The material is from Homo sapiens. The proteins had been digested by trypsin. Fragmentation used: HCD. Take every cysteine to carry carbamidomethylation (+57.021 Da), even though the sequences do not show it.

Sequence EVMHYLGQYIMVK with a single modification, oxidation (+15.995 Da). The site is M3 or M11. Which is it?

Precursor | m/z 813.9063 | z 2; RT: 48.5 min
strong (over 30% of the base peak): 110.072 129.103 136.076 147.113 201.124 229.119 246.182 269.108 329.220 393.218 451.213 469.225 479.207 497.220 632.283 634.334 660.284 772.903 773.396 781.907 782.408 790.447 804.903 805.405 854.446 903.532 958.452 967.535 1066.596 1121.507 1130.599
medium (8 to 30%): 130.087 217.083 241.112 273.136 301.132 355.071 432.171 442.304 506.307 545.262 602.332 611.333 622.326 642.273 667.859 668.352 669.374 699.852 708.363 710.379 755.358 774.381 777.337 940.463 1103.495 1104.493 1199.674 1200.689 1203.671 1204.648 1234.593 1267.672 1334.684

Modification site M11, peptide EVMHYLGQYIM[Oxidation]VK. Fits M11, not M3: y10^2 at 634.334, y8 at 967.535 and y9 at 1130.599.

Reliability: very strong, 99%
Peak assignments: 147.11 -> y1, 246.18 -> y2, 393.22 -> y3, 506.31 -> y4, 669.37 -> y5, 854.45 -> y7, 967.54 -> y8, 1130.60 -> y9, 1267.67 -> y10, 634.33 -> y10^2, 699.85 -> y11^2, 229.12 -> b2, 497.22 -> b4, 660.28 -> b5, 958.45 -> b8, 1121.51 -> b9, 1234.59 -> b10, 129.10 -> y1-H2O, 130.09 -> y1-NH3, 329.22 -> y3-CH4SO, 442.30 -> y4-CH4SO, 790.45 -> y7-CH4SO, 903.53 -> y8-CH4SO, 1066.60 -> y9-CH4SO, 602.33 -> y10-CH4SO^2, 479.21 -> b4-H2O, 642.27 -> b5-H2O, 755.36 -> b6-H2O, 1103.50 -> b9-H2O, 1104.49 -> b9-NH3, 201.12 -> a2, 469.23 -> a4, 781.91 -> precursor-CH4SO^2, 804.90 -> precursor-H2O^2, 805.41 -> precursor-NH3^2, 241.11 -> int. MH-CO, 269.11 -> int. MH, 273.14 -> int. HY-CO, 301.13 -> int. HY, 432.17 -> int. MHY, 110.07 -> immonium H, 136.08 -> immonium Y, 782.41 -> precursor-CH4SO^2+i